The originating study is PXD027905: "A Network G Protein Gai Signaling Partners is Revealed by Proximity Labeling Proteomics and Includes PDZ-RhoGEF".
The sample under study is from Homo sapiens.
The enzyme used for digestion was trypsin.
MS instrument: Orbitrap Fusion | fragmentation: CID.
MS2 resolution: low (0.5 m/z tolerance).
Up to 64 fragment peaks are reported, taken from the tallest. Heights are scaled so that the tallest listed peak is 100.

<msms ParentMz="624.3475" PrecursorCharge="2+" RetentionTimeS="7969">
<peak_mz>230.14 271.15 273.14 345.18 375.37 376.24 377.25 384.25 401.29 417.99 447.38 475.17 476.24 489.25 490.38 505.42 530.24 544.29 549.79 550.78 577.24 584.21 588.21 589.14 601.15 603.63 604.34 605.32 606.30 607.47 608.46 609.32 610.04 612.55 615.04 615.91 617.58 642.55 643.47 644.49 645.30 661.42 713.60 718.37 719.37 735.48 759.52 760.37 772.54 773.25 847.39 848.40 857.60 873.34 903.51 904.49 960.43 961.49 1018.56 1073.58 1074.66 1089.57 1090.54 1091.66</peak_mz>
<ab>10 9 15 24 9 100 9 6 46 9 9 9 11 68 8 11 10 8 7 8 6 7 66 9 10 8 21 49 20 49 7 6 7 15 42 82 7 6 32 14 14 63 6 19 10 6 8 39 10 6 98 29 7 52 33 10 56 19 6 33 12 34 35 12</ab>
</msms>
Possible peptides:
#1 [TMT6plex]-DMELELLR (0.99)
Theoretical neutral mass: 1246.6794 Da
Share of listed intensity explained: 41%
Bond coverage: 7 of 7
Protein: Laminin subunit beta-3 (LAMB3, Q13751)
Protein positions: 1128-1135
Precursor neutral mass: 1246.680 Da
Marked peaks:
mz,ion
271.15,y_2-NH3
345.18,b_1
384.25,y_3-NH3
401.29,y_3
476.24,b_2
530.24,y_4
577.24,a_3
605.32,b_3
606.30,b_3 iso1
615.04,precursor-H2O 2+
643.47,y_5
644.49,y_5 iso1
718.37,b_4
719.37,b_4 iso1
772.54,y_6
847.39,b_5
848.40,b_5 iso1
903.51,y_7
904.49,y_7 iso1
960.43,b_6
961.49,b_6 iso1
1073.58,b_7
1074.66,b_7 iso1